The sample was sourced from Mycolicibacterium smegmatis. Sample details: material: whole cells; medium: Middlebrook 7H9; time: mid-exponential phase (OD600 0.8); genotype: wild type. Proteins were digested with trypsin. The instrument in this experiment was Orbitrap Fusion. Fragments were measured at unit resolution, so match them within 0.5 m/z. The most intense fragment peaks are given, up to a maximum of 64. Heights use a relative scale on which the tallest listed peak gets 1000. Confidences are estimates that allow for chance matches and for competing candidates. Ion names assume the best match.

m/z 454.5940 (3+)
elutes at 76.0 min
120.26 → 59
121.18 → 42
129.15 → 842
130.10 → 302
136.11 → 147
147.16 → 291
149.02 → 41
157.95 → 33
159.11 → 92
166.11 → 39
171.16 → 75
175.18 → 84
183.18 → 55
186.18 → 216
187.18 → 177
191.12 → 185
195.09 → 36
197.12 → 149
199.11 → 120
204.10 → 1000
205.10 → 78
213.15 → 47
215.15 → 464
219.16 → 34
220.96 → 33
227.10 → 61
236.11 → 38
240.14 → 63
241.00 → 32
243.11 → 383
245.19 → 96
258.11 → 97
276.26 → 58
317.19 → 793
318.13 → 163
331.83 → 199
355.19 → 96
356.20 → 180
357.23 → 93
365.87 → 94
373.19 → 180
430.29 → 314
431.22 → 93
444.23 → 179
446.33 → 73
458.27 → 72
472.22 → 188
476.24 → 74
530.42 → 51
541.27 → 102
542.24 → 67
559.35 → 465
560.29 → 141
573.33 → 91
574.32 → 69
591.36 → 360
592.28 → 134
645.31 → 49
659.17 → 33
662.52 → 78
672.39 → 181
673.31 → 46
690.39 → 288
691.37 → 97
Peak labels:
| m/z | ion |
|---|---|
| 204.10 | y2+ |
| 129.15 | y1-H2O+ |
| 317.19 | y3+ |
| 559.35 | y5+ |
| 591.36 | b5+ |
| 430.29 | y4+ |
| 147.16 | y1+ |
| 690.39 | b6+ |
| 191.12 | a2+ |
| 672.39 | y6+ |
| 444.23 | y8++ |
| 560.29 | y5+ isotope |
| 592.28 | b5+ isotope |
| 691.37 | b6+ isotope |
| 431.22 | y4+ isotope |
| 159.11 | y3++ |
| 573.33 | b5-H2O+ |
| 476.24 | b4+ |
| 219.16 | b2+ |
Suggested sequence: AFKEDVLEILGK
Confidence: high, 99%
Modified residues: none; Formula: C63H104N14O19; Calculated monoisotopic mass: 1360.7602 Da; Backbone bonds with an ion: 9 of 11; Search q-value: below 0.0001; From protein: Sulfurtransferase (MSMEG_1809, A0QTE3); Taxon: Mycolicibacterium smegmatis; Neutral mass: 1360.760 Da; Order not shown by the fragments: A1-F2, K3-E4